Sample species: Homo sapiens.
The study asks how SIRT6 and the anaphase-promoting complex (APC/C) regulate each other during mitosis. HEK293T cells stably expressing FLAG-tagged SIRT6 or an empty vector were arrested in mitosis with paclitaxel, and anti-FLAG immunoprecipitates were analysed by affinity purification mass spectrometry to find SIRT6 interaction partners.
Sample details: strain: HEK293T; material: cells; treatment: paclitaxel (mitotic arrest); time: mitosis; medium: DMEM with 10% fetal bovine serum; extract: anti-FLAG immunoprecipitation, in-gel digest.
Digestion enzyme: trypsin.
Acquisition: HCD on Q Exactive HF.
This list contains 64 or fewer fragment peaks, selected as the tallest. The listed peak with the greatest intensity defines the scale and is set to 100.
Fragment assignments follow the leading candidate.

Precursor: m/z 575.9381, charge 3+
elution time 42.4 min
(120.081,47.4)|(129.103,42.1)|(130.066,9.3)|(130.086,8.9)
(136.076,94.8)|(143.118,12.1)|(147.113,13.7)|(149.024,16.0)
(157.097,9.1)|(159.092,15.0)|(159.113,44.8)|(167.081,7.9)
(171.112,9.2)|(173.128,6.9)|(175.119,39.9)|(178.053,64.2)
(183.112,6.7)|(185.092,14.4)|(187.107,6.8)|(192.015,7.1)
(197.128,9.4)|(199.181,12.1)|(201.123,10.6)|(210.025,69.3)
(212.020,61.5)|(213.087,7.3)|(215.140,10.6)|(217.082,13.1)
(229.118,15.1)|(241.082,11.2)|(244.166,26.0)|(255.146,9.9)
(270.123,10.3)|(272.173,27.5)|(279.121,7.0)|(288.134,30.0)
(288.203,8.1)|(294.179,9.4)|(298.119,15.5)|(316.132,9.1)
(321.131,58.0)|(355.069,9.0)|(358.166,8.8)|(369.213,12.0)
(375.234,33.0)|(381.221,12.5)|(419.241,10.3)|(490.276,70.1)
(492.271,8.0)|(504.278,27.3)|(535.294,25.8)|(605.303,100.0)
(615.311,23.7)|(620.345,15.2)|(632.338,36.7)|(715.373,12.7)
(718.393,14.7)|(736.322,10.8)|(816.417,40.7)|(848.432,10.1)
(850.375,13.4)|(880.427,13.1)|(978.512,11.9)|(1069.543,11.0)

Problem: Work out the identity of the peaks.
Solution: imm. F (120.08), imm. Y (136.08), y1 (175.12), a2 (201.12), b2 (229.12), y2-NH3 (255.15), y2 (272.17), b3 (358.17), y3 (419.24), y4 (490.28), y5 (605.30), y6 (718.39)

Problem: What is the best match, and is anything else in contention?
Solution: LDEYTQEEIDAFPR
Confidence in the match: very strong, 99%
Alternatives: none